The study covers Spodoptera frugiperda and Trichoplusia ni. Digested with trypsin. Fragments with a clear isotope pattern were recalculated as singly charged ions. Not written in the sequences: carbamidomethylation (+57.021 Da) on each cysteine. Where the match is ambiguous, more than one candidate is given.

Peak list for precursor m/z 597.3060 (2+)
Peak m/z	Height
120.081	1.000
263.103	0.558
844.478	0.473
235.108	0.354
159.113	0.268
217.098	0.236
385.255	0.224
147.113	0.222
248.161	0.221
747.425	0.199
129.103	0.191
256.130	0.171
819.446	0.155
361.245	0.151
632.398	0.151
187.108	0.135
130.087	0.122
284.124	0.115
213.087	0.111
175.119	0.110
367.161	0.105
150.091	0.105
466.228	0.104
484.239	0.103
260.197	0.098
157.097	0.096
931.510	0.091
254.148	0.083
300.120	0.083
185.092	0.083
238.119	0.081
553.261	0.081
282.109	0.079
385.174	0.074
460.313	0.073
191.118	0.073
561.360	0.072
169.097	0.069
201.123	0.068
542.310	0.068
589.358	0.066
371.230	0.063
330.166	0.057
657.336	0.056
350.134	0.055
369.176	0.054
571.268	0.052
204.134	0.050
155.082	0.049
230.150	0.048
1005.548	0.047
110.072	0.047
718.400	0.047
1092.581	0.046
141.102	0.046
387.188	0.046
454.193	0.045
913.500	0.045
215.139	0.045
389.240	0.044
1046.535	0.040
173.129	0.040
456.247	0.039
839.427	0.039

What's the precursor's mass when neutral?
Result 1192.597 Da; calc: (m/z − 1.00728) × 2.

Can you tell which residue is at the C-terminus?
The residue is lysine (K).

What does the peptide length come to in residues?
Residue count: 11.

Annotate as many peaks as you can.
147.113 = y1; 248.161 = y2; 361.245 = y3; 460.313 = y4; 561.360 = y5; 632.398 = y6; 747.425 = y7; 844.478 = y8; 931.510 = y9; 1046.535 = y10; 263.103 = b2; 350.134 = b3; 129.103 = y1-H2O; 130.087 = y1-NH3; 230.150 = y2-H2O; 913.500 = y9-H2O; 235.108 = a2; 157.097 = int. SP-CO; 173.129 = int. TV-CO; 185.092 = int. SP; 201.123 = int. TV; 213.087 = int. PD; 215.139 = int. IT; 282.109 = int. DSP-H2O; 284.124 = int. PDA; 300.120 = int. DSP; 385.174 = int. PDAT; 387.188 = int. DATV; 484.239 = int. PDATV; 120.081 = imm. F

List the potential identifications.
FDSPDATVITK 99%

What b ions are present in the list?
b2 and b3.